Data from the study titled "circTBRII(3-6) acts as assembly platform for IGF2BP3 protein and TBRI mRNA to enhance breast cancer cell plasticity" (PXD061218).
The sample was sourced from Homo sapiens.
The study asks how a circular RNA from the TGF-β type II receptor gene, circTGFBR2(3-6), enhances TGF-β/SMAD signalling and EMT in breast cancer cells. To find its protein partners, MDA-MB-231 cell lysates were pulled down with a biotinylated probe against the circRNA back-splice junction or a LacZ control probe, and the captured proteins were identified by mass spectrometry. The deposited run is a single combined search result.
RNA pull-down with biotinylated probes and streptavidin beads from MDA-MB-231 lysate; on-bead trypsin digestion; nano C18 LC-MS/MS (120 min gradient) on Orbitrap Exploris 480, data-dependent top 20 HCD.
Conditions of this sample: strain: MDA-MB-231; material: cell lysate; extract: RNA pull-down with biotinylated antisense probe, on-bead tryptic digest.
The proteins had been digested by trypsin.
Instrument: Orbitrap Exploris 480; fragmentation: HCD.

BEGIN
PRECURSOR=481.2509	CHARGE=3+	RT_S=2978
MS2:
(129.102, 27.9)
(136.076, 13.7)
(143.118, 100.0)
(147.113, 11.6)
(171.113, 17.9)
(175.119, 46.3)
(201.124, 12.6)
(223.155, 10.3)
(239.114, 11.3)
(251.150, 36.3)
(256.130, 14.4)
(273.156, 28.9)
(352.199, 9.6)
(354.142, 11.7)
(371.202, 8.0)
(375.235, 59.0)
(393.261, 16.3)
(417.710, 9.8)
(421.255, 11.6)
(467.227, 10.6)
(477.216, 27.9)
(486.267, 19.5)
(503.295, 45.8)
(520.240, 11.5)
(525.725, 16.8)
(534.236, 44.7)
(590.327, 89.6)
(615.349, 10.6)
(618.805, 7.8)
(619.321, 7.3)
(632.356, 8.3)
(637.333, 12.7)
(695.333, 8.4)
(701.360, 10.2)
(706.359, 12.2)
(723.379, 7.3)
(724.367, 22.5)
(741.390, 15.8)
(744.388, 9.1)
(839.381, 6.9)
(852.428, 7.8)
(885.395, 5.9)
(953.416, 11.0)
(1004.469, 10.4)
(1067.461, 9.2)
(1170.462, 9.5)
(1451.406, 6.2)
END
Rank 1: GILHTDSQSQSLR - 0.99
Modified residues: none
Elemental formula: C59H100N20O22
Bonds covered: 8 of 12
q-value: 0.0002
Source protein: Tyrosine-protein phosphatase non-receptor type 14 (PTPN14, Q15678)
Organism: Homo sapiens
Residues whose order the peaks leave open: G1-I2, L3-H4, T5-D6, S11-L12
Fragment assignments:
mz,ion
143.118,a2
590.327,y5
375.235,y3
175.119,y1
503.295,y4
251.150,internal-LH
724.367,b7
486.267,y4-NH3
171.113,b2
393.261,a4
637.333,b6
201.124,internal-SL
706.359,b7-H2O
354.142,internal-HTD
421.255,b4
239.114,internal-HT
467.227,internal-LHTD
1004.469,y9-NH3
223.155,internal-LH-CO
701.360,y6-NH3
417.710,b8-H2O++
352.199,internal-LHT
852.428,b8
619.321,b6-H2O